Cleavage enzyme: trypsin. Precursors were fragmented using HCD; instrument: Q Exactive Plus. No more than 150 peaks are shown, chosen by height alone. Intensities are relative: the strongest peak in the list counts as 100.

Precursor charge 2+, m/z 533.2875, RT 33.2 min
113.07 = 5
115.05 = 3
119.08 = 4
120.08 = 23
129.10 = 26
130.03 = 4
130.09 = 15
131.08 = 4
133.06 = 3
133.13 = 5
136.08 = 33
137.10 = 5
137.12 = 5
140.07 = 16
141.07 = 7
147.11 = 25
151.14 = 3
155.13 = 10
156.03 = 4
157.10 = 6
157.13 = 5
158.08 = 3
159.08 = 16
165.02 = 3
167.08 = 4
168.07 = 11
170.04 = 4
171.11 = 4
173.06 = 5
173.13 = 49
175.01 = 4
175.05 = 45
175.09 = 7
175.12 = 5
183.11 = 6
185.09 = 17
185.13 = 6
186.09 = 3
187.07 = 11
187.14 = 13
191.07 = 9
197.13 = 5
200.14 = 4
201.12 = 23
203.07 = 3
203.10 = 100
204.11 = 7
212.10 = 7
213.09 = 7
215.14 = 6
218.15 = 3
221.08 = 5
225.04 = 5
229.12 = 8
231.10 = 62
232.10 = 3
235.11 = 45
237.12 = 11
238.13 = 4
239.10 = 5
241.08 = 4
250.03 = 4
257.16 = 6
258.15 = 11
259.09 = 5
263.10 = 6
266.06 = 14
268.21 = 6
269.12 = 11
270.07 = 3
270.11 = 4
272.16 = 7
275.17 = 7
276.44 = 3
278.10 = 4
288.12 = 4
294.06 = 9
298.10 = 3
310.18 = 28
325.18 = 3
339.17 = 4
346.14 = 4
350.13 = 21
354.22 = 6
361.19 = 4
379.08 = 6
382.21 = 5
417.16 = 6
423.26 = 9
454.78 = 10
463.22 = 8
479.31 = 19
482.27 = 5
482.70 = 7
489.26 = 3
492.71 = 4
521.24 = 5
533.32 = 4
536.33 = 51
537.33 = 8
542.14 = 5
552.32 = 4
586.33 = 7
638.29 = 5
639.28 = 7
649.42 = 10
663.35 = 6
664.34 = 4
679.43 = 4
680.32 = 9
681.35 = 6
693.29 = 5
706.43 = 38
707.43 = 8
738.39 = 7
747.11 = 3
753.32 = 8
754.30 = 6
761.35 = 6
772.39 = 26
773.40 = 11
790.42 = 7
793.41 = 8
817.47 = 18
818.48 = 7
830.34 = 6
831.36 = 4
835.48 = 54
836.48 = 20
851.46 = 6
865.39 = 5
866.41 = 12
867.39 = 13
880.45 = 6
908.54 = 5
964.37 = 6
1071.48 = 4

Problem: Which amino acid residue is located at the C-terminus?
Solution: K, lysine.

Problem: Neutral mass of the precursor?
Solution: 1064.560 Da, which is the difference m/z − 1.00728 multiplied by 2.

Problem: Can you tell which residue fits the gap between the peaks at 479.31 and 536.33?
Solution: The observed gap, 57.02, agrees with the residue mass of glycine (G), 57.02.

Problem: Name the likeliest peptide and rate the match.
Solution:
1) TEEGLGPNIK(+8) | 99%

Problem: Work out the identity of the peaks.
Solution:
y1-H2O 137.12
y1 155.13
a2 203.10
a2 isotope 204.11
b2-H2O 213.09
b2 231.10
b2 isotope 232.10
y2 268.21
internal GPN 269.12
internal LGPN 382.21
b4 417.16
y4 479.31
y5 536.33
y5 isotope 537.33
y6 649.42
y7 706.43
y7 isotope 707.43
y8-H2O 817.47
y8 835.48
y8 isotope 836.48